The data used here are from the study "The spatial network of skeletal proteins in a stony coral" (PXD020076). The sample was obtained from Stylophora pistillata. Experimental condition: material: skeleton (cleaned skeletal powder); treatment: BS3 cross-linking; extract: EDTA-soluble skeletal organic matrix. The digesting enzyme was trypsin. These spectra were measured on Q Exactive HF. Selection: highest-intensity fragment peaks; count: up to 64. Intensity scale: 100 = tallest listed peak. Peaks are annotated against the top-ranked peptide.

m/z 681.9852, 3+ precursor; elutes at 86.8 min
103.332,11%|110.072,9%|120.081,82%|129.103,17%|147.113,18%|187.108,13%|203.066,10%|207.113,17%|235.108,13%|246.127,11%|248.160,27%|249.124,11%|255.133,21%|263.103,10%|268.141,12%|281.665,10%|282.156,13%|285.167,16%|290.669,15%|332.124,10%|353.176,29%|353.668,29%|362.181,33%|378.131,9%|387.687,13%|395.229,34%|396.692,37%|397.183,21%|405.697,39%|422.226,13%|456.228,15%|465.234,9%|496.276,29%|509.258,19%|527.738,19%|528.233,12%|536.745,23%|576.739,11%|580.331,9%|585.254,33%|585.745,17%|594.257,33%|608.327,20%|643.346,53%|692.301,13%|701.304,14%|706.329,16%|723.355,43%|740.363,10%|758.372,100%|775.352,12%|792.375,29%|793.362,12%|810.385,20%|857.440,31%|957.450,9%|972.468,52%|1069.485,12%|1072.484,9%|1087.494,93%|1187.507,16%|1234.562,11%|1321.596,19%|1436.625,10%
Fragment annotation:
147.113  y1 +K
248.160  y2 +T
395.229  y3 +F
496.276  y4 +T
643.346  y5 +F
758.372  y6 +D
857.440  y7 +V
972.468  y8 +D
1087.494  y9 +D
1234.562  y10 +F
1321.596  y11 +S
1436.625  y12 +D
285.167  b2 +QR
422.226  b3 +H
509.258  b4 +S
255.133  b4^2
608.327  b5 +V
723.355  b6 +D
362.181  b6^2
810.385  b7 +S
405.697  b7^2
957.450  b8 +F
1072.484  b9 +D
536.745  b9^2
1187.507  b10 +D
594.257  b10^2
701.304  b12^2 +VD
129.103  y1-H2O
740.363  y6-H2O
1069.485  y9-H2O
268.141  b2-NH3
246.127  b4-H2O^2
706.329  b6-NH3
353.176  b6-H2O^2
353.668  b6-NH3^2
792.375  b7-H2O
793.362  b7-NH3
396.692  b7-H2O^2
397.183  b7-NH3^2
527.738  b9-H2O^2
528.233  b9-NH3^2
585.254  b10-H2O^2
585.745  b10-NH3^2
692.301  b12-H2O^2
580.331  a5
187.108  internal SV
203.066  internal DS
207.113  internal SF-CO
235.108  internal SF
249.124  internal FT
263.103  internal FD
378.131  internal FDD
110.072  imm H
120.081  imm F
Proposed peptides:
  QRHSVDSFDDVDFTFTK, 0.98
Modified residues: none
Error: +0.2 ppm
Matched intensity: 92%
Bond coverage: 15 of 16
Termini: one end was not made by the enzyme
Order not fixed by the main ion series: Q1-R2